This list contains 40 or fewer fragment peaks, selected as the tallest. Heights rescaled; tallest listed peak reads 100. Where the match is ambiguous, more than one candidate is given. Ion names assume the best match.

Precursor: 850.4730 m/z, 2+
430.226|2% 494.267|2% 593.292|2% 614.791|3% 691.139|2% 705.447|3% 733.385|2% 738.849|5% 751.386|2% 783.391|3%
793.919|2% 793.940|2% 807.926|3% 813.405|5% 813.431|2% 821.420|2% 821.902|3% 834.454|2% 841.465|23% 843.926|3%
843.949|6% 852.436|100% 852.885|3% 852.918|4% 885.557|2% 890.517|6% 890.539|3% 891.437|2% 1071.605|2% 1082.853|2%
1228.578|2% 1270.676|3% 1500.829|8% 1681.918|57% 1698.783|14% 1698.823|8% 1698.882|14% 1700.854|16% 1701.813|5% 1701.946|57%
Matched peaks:
mz,ion
885.557,y8
1071.605,y10
1500.829,y14
841.465,parent-18^2
Top candidate: QATKEAGEIAGLKVER [60%]; alternatively something else [40%]
Measured neutral mass: 1698.931 Da

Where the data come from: Sample species: Chryseobacterium nematophagum. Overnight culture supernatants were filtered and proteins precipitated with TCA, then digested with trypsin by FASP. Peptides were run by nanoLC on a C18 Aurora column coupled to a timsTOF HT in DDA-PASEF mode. Sample details: material: culture supernatant (secreted proteins); genotype: wild type; time: overnight culture; extract: TCA precipitation. Proteolytic enzyme: trypsin. The instrument was timsTOF HT.